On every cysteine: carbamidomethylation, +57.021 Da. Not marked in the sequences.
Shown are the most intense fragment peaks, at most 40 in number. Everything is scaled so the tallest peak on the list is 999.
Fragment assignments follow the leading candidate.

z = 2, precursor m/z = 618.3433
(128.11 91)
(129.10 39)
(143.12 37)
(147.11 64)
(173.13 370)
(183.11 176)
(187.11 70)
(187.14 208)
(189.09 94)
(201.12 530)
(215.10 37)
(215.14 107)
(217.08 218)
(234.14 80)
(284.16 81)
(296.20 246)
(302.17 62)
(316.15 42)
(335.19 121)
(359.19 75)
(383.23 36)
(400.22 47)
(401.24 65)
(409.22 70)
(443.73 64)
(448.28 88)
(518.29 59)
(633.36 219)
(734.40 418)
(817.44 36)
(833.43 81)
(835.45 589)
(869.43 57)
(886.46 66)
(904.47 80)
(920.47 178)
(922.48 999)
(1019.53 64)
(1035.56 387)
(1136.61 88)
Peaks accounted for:
* 129.10 = y(1)-H2O
* 147.11 = y(1)
* 173.13 = a(2)
* 183.11 = b(2)-H2O
* 187.14 = TI-CO internal
* 189.09 = ST internal
* 201.12 = b(2)
* 215.14 = TI internal
* 234.14 = y(2)
* 284.16 = TIS-H2O internal
* 296.20 = b(3)-H2O
* 302.17 = TIS internal
* 335.19 = y(3)
* 359.19 = y(7)-NH3++
* 383.23 = b(4)-H2O
* 400.22 = TGQL internal
* 401.24 = b(4)
* 409.22 = y(8)-H2O++
* 448.28 = y(4)
* 518.29 = y(10)++
* 633.36 = y(6)
* 734.40 = y(7)
* 817.44 = y(8)-H2O
* 835.45 = y(8)
* 904.47 = y(9)-H2O
* 922.48 = y(9)
* 1035.56 = y(10)
* 1136.61 = y(11)
Candidates, best first:
#1 VTISTTGQLTSK | 0.99
Modified residues: none
Chemical formula: C52H94N14O20
Cleavages seen: 10 of 11
Precursor neutral mass: 1234.672 Da
Order not shown by the fragments: G7-Q8

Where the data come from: Fragmentation technique: HCD. Material: synthetic peptides.